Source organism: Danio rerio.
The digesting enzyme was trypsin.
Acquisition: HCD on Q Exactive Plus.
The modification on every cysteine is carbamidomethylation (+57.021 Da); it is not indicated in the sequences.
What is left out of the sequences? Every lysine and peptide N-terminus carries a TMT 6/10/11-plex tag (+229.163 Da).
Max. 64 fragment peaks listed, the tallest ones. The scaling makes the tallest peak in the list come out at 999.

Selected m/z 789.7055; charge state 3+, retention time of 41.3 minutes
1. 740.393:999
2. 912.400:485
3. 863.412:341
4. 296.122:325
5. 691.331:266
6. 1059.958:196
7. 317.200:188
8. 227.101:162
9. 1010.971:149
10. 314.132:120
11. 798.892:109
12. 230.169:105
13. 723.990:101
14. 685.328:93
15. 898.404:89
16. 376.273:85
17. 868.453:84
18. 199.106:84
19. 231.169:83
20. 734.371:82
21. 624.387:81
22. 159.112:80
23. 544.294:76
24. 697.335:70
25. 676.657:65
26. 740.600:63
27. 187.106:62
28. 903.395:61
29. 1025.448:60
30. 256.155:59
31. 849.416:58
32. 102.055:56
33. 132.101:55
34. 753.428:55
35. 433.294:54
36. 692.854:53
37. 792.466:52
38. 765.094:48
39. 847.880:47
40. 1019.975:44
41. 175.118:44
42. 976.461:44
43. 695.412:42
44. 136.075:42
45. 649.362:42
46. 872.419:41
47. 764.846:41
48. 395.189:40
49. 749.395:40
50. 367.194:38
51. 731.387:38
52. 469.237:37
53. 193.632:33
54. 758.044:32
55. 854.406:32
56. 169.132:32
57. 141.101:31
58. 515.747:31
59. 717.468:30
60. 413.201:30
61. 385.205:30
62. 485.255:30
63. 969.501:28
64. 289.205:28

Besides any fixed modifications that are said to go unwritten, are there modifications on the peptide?
Yes, list phosphorylation on T11.

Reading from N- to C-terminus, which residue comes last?
Leucine or isoleucine, L/I.

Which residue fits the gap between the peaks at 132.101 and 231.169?
Delta = 99.068; match: valine (V) (residue mass 99.068).

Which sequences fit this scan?
SPPLEDTVCRT[+79.9663]EEPESVI
ID confidence: secure
Runners-up: n/a

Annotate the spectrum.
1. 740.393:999 ?
2. 912.400:485 b13^2
3. 863.412:341 b13-98^2
4. 296.122:325 int. PES-18
5. 691.331:266 ?
6. 1059.958:196 b16-18^2
7. 317.200:188 b1
8. 227.101:162 ?
9. 1010.971:149 ?
10. 314.132:120 int. PES
11. 798.892:109 b12-98^2
12. 230.169:105 tag ion
13. 723.990:101 ?
14. 685.328:93 ?
15. 898.404:89 ?
16. 376.273:85 ?
17. 868.453:84 b6
18. 199.106:84 ?
19. 231.169:83 y2
20. 734.371:82 b11-98^2
21. 624.387:81 b4
22. 159.112:80 ?
23. 544.294:76 y5
24. 697.335:70 ?
25. 676.657:65 ?
26. 740.600:63 ?
27. 187.106:62 ?
28. 903.395:61 b13-18^2
29. 1025.448:60 b15^2
30. 256.155:59 ?
31. 849.416:58 ?
32. 102.055:56 E immonium
33. 132.101:55 y1
34. 753.428:55 b5
35. 433.294:54 ?
36. 692.854:53 b10^2
37. 792.466:52 ?
38. 765.094:48 ?
39. 847.880:47 b12^2
40. 1019.975:44 b16-98^2
41. 175.118:44 ?
42. 976.461:44 b15-98^2
43. 695.412:42 ?
44. 136.075:42 ?
45. 649.362:42 ?
46. 872.419:41 ?
47. 764.846:41 ?
48. 395.189:40 ?
49. 749.395:40 ?
50. 367.194:38 ?
51. 731.387:38 ?
52. 469.237:37 ?
53. 193.632:33 ?
54. 758.044:32 ?
55. 854.406:32 ?
56. 169.132:32 ?
57. 141.101:31 ?
58. 515.747:31 ?
59. 717.468:30 ?
60. 413.201:30 int. PESV
61. 385.205:30 ?
62. 485.255:30 ?
63. 969.501:28 b7
64. 289.205:28 a1

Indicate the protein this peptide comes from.
Monocarboxylate transporter 10 (slc16a10, A1L1W9), residues 488 to 505.